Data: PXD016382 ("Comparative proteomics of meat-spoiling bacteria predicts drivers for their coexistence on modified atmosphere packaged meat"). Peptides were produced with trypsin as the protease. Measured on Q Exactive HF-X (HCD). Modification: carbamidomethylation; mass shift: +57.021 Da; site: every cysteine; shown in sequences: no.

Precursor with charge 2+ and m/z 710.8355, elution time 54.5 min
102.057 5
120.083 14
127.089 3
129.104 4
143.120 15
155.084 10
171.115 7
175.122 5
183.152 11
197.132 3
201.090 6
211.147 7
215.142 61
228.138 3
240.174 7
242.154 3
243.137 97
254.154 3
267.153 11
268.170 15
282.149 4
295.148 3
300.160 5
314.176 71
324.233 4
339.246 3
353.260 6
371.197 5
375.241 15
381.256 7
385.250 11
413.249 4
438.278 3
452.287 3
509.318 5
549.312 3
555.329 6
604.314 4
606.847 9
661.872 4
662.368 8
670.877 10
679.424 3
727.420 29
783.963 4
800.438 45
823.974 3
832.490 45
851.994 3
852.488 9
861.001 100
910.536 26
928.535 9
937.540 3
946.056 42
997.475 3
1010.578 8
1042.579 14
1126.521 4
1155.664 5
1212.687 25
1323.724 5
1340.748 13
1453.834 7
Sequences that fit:
1) FFEGEWYDSIK (0.60)
Measured neutral mass: 1419.656 Da
Peak annotations:
* 997.475 = y8
* 1126.521 = y9
* 295.148 = b2
* 267.153 = a2
* 120.083 = immonium F